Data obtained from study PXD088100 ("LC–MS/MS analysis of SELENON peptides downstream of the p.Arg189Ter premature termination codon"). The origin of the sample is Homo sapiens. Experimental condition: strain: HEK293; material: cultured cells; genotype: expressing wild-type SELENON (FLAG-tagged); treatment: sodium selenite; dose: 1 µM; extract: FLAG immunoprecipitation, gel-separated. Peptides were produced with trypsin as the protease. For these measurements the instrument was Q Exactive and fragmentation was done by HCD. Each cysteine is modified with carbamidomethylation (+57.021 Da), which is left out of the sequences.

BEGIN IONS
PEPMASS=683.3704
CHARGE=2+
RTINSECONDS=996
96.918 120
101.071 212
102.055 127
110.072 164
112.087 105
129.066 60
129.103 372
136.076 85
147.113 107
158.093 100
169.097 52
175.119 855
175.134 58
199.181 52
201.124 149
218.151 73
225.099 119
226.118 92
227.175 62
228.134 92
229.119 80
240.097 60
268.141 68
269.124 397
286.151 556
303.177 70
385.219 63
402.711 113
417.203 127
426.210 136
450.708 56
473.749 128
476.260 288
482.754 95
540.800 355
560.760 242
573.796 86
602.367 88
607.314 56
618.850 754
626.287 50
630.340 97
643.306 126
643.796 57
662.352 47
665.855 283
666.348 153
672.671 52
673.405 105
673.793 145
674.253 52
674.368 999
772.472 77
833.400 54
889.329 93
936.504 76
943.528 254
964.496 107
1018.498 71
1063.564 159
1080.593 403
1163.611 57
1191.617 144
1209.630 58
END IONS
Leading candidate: ERHGNVASLVQR - almost certain, 99%
PTMs: none
Intensity explained: 66%
Bonds covered: 10 of 11
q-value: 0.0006
From protein: CD2-associated protein (CD2AP, Q9Y5K6)
Neutral mass: 1364.726 Da
Order not fixed by the main ion series: G4-N5
Peak annotations: 101.071 = immonium Q; 102.055 = a1; 110.072 = immonium H; 112.087 = immonium R-NH3; 158.093 = y1-NH3; 175.119 = y1; 201.124 = int(SL); 228.134 = int(VQ); 268.141 = b2-H2O; 269.124 = b2-NH3; 286.151 = b2; 303.177 = y2; 385.219 = y3-NH3; 417.203 = b8-H2O++; 426.210 = b8++; 473.749 = b9-H2O++; 482.754 = b9++; 540.800 = y10++; 602.367 = y5; 618.850 = y11++; 673.405 = y6; 674.368 = precursor-H2O++; 772.472 = y7; 833.400 = b8-H2O; 936.504 = a9; 943.528 = y9; 964.496 = b9; 1063.564 = b10; 1080.593 = y10; 1191.617 = b11